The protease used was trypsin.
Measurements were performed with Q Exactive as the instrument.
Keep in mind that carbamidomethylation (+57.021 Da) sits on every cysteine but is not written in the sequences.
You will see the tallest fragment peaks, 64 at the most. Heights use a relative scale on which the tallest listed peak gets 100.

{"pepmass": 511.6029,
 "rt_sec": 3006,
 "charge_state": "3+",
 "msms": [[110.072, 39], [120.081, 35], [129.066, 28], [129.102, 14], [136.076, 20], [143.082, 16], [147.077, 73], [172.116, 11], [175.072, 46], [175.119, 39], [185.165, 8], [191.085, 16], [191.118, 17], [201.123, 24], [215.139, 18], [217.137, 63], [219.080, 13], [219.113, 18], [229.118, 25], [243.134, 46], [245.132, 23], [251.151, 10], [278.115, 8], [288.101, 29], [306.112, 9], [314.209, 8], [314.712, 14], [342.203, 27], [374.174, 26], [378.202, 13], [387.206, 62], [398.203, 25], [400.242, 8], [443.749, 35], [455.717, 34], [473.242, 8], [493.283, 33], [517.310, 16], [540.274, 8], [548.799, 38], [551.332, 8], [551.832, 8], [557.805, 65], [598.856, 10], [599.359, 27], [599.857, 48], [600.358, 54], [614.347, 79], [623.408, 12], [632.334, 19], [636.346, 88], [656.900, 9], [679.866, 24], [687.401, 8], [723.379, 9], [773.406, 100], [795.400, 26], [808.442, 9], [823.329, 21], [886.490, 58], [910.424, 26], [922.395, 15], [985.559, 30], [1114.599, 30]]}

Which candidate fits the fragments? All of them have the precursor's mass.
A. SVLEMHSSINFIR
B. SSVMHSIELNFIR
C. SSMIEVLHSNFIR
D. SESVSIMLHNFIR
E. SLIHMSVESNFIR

Option: C; peptide: SSMIEVLHSNFIR. The number of matched b and y ions is 3 for A, 4 for B, 14 for C, 4 for D and 6 for E.

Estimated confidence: 99%
Identified fragments:
- 773.406: y6
- 636.346: y5
- 614.347: y10(2+)
- 147.077: a2
- 557.805: y9(2+)
- 217.137: internal MI-CO
- 387.206: y6(2+)
- 886.490: y7
- 175.072: b2
- 243.134: internal IE
- 110.072: imm. H
- 175.119: y1
- 548.799: y9-H2O(2+)
- 443.749: y7(2+)
- 120.081: imm. F
- 493.283: y8(2+)
- 1114.599: y9
- 985.559: y8
- 288.101: b3-H2O
- 342.203: internal IEV
- 374.174: internal MIE
- 229.118: internal EV
- 201.123: internal EV-CO
- 245.132: internal MI
- 215.139: internal IE-CO
- 191.085: internal SM-CO
- 219.080: internal SM
- 378.202: y6-H2O(2+)
- 251.151: internal LH
- 306.112: b3
- 723.379: y12(2+)
- 278.115: a3
- 473.242: internal MIEV